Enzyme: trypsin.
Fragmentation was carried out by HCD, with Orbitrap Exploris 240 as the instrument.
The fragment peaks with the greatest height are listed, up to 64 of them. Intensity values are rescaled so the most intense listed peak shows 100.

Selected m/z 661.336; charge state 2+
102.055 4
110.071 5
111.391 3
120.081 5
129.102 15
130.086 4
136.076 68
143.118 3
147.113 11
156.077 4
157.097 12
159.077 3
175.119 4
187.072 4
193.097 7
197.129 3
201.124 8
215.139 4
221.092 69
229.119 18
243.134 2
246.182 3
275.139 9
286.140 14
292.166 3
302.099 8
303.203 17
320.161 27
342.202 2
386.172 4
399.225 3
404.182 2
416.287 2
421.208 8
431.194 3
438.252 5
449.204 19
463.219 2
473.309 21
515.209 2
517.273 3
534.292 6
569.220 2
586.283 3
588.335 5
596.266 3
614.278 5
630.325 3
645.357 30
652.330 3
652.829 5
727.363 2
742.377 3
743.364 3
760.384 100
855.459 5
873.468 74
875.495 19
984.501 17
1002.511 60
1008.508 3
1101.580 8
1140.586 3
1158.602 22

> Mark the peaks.
  147.113 y1+ +K
  246.182 y2+ +V
  303.203 y3+ +G
  416.287 y4+ +L
  473.309 y5+ +G
  588.335 y6+ +D
  645.357 y7+ +G
  760.384 y8+ +D
  873.468 y9+ +L
  1002.511 y10+ +E
  1101.580 y11+ +V
  1158.602 y12+ +G
  221.092 b2+ +YG
  320.161 b3+ +V
  449.204 b4+ +E
  129.102 y1-H2O+
  130.086 y1-NH3+
  742.377 y8-H2O+
  743.364 y8-NH3+
  855.459 y9-H2O+
  984.501 y10-H2O+
  1140.586 y12-H2O+
  431.194 b4-H2O+
  193.097 a2+
  292.166 a3+
  421.208 a4+
  652.330 parent-H2O++
  652.829 parent-NH3++
  157.097 internal GV
  201.124 internal VE-CO
  215.139 internal EL-CO
  229.119 internal VE
  243.134 internal EL
  286.140 internal GVE
  342.202 internal VEL
  399.225 internal GVEL
  102.055 immonium E
  136.076 immonium Y

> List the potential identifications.
YGVELDGDGLGVK
Probability: 0.99

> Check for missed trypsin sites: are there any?
It has none.